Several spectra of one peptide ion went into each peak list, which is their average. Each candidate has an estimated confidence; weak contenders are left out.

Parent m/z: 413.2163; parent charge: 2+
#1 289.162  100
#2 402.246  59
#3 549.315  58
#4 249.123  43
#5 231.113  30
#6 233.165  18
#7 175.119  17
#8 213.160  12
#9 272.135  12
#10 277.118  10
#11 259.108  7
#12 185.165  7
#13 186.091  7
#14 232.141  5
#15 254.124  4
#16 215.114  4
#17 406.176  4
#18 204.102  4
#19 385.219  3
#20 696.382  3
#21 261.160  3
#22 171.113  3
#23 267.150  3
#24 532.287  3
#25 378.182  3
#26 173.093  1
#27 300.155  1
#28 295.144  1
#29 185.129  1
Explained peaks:
- y1+, 175.119
- y2+, 232.141
- y3+, 289.162
- y4+, 402.246
- y5+, 549.315
- y6+, 696.382
- b2+, 277.118
- y2-NH3+, 215.114
- y3-NH3+, 272.135
- y4-NH3+, 385.219
- y5-NH3+, 532.287
- b2-H2O+, 259.108
- b3-H2O+, 406.176
- a2+, 249.123
- internal IG, 171.113
- internal FI-CO, 233.165
- internal FI, 261.160
- internal FF-CO, 267.150
- internal FF, 295.144
Ranked matches: {"EFFIGGR": "99%"}
Molecular formula: C39H56N10O10 | Calculated monoisotopic mass: 824.4181 Da | Explained intensity: 84%

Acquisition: Organism: Escherichia coli. Frag. method: HCD.